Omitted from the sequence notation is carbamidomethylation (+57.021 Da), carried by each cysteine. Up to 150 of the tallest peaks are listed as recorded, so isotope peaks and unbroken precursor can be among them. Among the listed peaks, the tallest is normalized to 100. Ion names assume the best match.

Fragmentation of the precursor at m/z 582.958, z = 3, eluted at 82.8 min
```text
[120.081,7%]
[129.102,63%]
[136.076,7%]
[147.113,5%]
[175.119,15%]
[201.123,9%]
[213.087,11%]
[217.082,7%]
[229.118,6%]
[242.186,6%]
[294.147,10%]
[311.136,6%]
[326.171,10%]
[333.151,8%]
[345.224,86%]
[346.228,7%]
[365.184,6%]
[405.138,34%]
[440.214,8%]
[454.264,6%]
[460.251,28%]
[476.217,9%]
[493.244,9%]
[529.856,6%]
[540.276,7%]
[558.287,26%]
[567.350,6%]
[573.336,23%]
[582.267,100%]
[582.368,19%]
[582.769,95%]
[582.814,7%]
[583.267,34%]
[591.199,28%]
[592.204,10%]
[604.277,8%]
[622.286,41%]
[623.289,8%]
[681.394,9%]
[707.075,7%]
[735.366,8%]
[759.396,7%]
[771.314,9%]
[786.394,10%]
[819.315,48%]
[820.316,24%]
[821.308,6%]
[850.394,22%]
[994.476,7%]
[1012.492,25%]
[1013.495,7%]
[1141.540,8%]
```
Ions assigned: 147.113 = y1 +K, 294.147 = y2 +M[Oxidation], 365.184 = y3 +A, 493.244 = y4 +Q, 622.286 = y5 +E, 735.366 = y6 +I, 850.394 = y7 +D, 242.186 = b2 +KL, 454.264 = b4 +PD, 567.350 = b5 +L, 681.394 = b6 +N, 1012.492 = b9 +TDD, 129.102 = y1-H2O, 476.217 = y4-NH3, 558.287 = y5-CH4SO, 604.277 = y5-H2O, 786.394 = y7-CH4SO, 994.476 = b9-H2O, 326.171 = int LPD, 440.214 = int PDLN, 623.289 = y5 iso1, 1013.495 = b9 iso1
Interpretation: KLPDLNTDDIEQAM[Oxidation]K
Estimated probability: 0.99
PTMs: oxidation on M14
Chemical formula: C73H123N19O28S
Intensity explained: 31%
Bonds covered: 11 of 14
Protein: Large ribosomal subunit protein uL11 (rplK, B9L7J2)
Position in protein: 112-126
Order not shown by the fragments: K1-L2, P3-D4, T7-D8

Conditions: organism=Nautilia sp. PV-1. Sample details: strain: PV-1; material: cells; genome: NZ_CP026530. Cleaved with trypsin. Acquired on Q Exactive HF.